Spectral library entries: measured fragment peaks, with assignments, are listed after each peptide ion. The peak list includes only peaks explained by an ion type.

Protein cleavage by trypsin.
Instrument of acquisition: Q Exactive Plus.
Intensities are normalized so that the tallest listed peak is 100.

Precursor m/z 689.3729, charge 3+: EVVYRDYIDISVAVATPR
BEGIN PEAKS
175.119,"5" "y1"
201.123,"24" "a2"
229.118,"15" "b2"
272.172,"11" "y2"
373.219,"10" "y3"
444.257,"30" "y4"
543.325,"47" "y5"
614.362,"83" "y6"
668.332,"6" "b11-H2O²⁺"
713.431,"25" "y7"
800.462,"37" "y8"
907.432,"13" "b7-H2O"
925.441,"21" "b7"
1020.515,"9" "b8-H2O"
1038.522,"16" "b8"
1135.542,"19" "b9-H2O"
1153.552,"100" "b9"
1266.634,"8" "b10"
1335.657,"45" "b11-H2O"
1353.672,"19" "b11"
1837.979,"16" "y16"
END PEAKS
Conf.: secure, 99%